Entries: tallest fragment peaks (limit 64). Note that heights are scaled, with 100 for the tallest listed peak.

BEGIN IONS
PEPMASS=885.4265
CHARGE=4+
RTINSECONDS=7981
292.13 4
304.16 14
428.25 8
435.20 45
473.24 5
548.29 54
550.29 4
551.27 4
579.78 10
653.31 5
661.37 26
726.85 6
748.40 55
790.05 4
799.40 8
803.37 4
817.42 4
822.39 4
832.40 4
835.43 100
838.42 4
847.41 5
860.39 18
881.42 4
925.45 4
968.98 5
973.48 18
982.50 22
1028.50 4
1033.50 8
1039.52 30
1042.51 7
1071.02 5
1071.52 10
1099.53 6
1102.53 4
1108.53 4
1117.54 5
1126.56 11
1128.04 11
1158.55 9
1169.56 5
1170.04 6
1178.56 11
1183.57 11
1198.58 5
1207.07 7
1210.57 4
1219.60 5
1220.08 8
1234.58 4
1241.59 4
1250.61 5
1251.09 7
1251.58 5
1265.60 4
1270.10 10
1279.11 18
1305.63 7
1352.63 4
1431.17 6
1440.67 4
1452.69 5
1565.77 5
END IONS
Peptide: KLADQC(+57.02)SGLQGFFIFHSFGGGTGSGFSSLLMER
Conf.: very high
Chemical formula: C158H236N42O47S2 | Error: -1.1 ppm | Explained intensity: 87% | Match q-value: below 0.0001 | From protein: Tubulin alpha chain (NEMVEDRAFT_v1g242597, A7S3G2) | Location: 124-156 | Taxon: Nematostella vectensis | Stretches of unproven order: K1-D4, Q5-S7, F15-H16, E32-R33
Interpreted peaks: y(7) 835.43, y(6) 748.40, y(4) 548.29, y(3) 435.20, y(9) 1039.52, y(5) 661.37, y(8) 982.50, b(25)²⁺ 1279.11, b(9) 973.48, b(8) 860.39, y(2) 304.16, y(11) 1183.57, b(21)²⁺ 1128.04, y(10) 1126.56, b(22)²⁺ 1178.56, b(11)²⁺ 579.78, b(25)-H2O²⁺ 1270.10, b(19)²⁺ 13C 1071.52, b(11) 1158.55, b(4) 428.25, b(18)-H2O²⁺ 1033.50, b(23)²⁺ 1207.07, b(18)²⁺ 1042.51, b(12) 1305.63, b(28)-NH3²⁺ 1431.17, b(13)²⁺ 726.85, b(22)-NH3²⁺ 1170.04, b(20)²⁺ 1099.53, b(13) 1452.69, b(19)²⁺ 1071.02, b(12)²⁺ 653.31, b(22)-H2O²⁺ 1169.56, b(17)²⁺ 968.98, b(14) 1565.77, y(21)²⁺ 1117.54, b(7) 803.37, y(7)-H2O 817.42, b(10)²⁺ 551.27, b(16)²⁺ 925.45, a(8) 832.40, y(23)-H2O²⁺ 1210.57, b(26)²⁺ 1352.63, b(24)-H2O²⁺ 1241.59, int SFG 292.13

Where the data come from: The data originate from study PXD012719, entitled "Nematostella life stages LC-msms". The origin of the sample is Nematostella vectensis. Proteins were proteolysed with trypsin. The measurements used Q Exactive as the mass spectrometer and HCD for fragmentation.